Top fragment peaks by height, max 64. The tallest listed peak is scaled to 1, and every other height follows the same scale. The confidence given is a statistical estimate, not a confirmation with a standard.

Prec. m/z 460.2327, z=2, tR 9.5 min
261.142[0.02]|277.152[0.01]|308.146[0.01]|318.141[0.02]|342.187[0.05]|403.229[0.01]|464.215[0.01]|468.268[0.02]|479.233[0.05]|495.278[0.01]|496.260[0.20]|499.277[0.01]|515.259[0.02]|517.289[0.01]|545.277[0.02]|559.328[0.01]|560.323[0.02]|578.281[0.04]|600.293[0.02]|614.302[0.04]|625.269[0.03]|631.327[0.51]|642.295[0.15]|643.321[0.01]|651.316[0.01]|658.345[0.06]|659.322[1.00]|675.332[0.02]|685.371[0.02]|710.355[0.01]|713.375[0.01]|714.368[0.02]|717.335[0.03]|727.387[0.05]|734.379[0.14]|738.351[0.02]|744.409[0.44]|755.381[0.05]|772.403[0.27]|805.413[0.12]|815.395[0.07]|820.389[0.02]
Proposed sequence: NARPGYLE
Estimated probability: 99%
Mods: none | Molecular formula: C40H62N12O13 | Mass error: -5.5 ppm | Intensity explained: 84% | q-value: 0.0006 | Precursor neutral mass: 918.451 Da | Peptide ends: one end was not made by the enzyme | Stretches of unproven order: P4-G5
Ion assignments: b6 659.32, a6 631.33, a7 744.41, b7 772.40, b5 496.26, b6-NH3 642.30, y6 734.38, y7 805.41, b7-NH3 755.38, b5-NH3 479.23, b3 342.19, y5 578.28, y2 261.14, a5 468.27, int. PGY 318.14, int. YL 277.15

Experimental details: Protease for the digest: trypsin. MS used: timsTOF Pro.